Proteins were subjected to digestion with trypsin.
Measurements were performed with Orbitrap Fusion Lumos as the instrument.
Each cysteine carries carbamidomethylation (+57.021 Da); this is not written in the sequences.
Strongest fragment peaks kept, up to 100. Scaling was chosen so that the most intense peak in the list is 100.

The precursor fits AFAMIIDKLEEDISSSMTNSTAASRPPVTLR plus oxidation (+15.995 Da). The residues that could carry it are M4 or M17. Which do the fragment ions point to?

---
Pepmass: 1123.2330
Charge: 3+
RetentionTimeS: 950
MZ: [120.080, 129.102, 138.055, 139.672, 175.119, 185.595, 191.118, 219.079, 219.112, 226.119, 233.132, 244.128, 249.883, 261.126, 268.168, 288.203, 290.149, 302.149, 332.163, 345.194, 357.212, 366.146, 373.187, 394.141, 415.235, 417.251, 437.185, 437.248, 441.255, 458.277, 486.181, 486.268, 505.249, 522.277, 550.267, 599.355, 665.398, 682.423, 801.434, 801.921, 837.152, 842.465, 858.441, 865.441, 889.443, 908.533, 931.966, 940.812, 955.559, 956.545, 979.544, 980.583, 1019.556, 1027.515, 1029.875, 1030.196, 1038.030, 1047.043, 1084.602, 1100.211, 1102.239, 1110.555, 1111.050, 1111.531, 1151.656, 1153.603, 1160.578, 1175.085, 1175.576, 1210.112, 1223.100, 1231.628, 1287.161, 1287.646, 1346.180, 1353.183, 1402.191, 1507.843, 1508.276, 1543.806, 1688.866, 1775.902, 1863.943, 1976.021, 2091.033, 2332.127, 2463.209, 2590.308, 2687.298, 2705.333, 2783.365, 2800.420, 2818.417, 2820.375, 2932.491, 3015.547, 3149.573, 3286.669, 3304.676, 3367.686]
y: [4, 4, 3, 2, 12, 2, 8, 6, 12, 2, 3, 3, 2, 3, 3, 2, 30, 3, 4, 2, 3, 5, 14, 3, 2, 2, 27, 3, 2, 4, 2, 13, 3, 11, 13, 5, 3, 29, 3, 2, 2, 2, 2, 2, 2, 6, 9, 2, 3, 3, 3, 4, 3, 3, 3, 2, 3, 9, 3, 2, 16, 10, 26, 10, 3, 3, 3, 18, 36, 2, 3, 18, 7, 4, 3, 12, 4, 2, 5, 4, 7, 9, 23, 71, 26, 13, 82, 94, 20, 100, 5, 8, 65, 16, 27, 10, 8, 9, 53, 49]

Placement on M4 fits y19 at 1976.021, y24 at 2590.308 and y25 at 2705.333; placement on M17 does not. Site assignment: M4 (AFAM(ox)IIDKLEEDISSSMTNSTAASRPPVTLR).

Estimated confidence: confident
Annotated peaks: 2705.33 -> y25 | 2590.31 -> y24 | 1976.02 -> y19 | 2818.42 -> y26 | 3367.69 -> parent | 290.15 -> b3 | 682.42 -> y6 | 437.19 -> b4 | 1111.05 -> y21++ 13C | 2091.03 -> y20 | 373.19 -> b4-CH4SO | 550.27 -> b5 | 486.27 -> b5-CH4SO | 1353.18 -> y25++ | 175.12 -> y1 | 219.11 -> b2 | 1110.56 -> y21++ | 931.97 -> y18++ | 1775.90 -> y17 | 2800.42 -> y26-H2O | 191.12 -> a2 | 3149.57 -> y29 | 1688.87 -> y16 | 219.08 -> AM(ox) internal | 908.53 -> y8-NH3 | 599.36 -> b6-CH4SO | 366.15 -> FAM(ox) internal | 120.08 -> immonium F | 332.16 -> AM(ox)I internal | 244.13 -> DK internal | 261.13 -> M(ox)I internal | 1223.10 -> y23-NH3++ | 1151.66 -> y11-NH3 | 233.13 -> M(ox)I-CO internal | 357.21 -> IDK internal | 1084.60 -> b10-CH4SO | 665.40 -> y6-NH3 | 1019.56 -> b9 | 955.56 -> b9-CH4SO | 288.20 -> y2 | 889.44 -> b8-NH3